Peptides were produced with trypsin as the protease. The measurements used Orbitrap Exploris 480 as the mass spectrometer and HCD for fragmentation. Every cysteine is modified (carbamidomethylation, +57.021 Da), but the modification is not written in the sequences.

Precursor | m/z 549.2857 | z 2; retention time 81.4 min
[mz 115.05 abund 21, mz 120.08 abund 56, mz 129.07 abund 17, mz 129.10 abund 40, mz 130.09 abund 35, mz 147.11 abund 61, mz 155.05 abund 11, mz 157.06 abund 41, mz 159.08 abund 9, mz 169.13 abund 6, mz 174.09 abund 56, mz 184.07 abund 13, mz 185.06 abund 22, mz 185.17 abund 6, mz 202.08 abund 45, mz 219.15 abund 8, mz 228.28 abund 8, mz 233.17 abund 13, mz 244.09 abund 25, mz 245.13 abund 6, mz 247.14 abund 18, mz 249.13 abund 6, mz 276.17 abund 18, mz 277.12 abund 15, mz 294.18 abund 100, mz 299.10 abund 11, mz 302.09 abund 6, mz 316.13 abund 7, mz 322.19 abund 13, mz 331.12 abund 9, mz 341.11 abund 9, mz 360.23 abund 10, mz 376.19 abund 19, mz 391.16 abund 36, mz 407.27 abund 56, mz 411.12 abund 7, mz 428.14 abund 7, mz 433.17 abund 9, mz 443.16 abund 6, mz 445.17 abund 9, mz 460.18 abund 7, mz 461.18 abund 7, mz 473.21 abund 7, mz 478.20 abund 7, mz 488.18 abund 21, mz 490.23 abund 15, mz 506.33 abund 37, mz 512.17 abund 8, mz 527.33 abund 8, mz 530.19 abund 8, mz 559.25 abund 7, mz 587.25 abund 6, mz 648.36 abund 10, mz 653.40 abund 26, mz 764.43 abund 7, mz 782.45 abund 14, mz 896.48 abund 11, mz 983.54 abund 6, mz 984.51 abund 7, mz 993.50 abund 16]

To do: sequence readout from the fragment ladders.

Neutral mass 1096.557 Da (precursor m/z 549.2857, 2+).

Series: y; read from: C-terminus; start: water plus a proton (19.018):
y1 147.11: +128.09 = K
y2 294.18: +147.07 = F
y3 407.27: +113.09 = L/I
y4 506.33: +99.06 = V
y5 653.40: +147.07 = F
y6 782.45: +129.05 = E
Final y -> MH+: 315.11 = maybe E + W; order not shown

b ladder, read from the N-terminal end, beginning with a proton (1.007):
b2 202.08: +201.07 = maybe N + S; order not shown
b3 316.13: +114.05 = N
b4 445.17: +129.04 = E

Result: {201.07}NEFVLFK, incomplete where a mass is shown. Read L as L or I.

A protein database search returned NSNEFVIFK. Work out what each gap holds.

The gap of 201.07 is NS, calculated 201.075.
Peptide mass: 1096.555 Da (calculated).

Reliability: very strong
Identified fragments: 147.11 (y1) | 294.18 (y2) | 407.27 (y3) | 506.33 (y4) | 653.40 (y5) | 782.45 (y6) | 202.08 (b2) | 316.13 (b3) | 445.17 (b4) | 129.10 (y1-H2O) | 130.09 (y1-NH3) | 276.17 (y2-H2O) | 764.43 (y6-H2O) | 184.07 (b2-H2O) | 185.06 (b2-NH3) | 299.10 (b3-NH3) | 428.14 (b4-NH3) | 174.09 (a2) | 219.15 (internal FV-CO) | 244.09 (internal NE) | 247.14 (internal FV) | 249.13 (internal EF-CO) | 277.12 (internal EF) | 331.12 (internal SNE) | 360.23 (internal FVI) | 376.19 (internal EFV) | 391.16 (internal NEF) | 478.20 (internal SNEF) | 490.23 (internal NEFV) | 120.08 (Imm-F)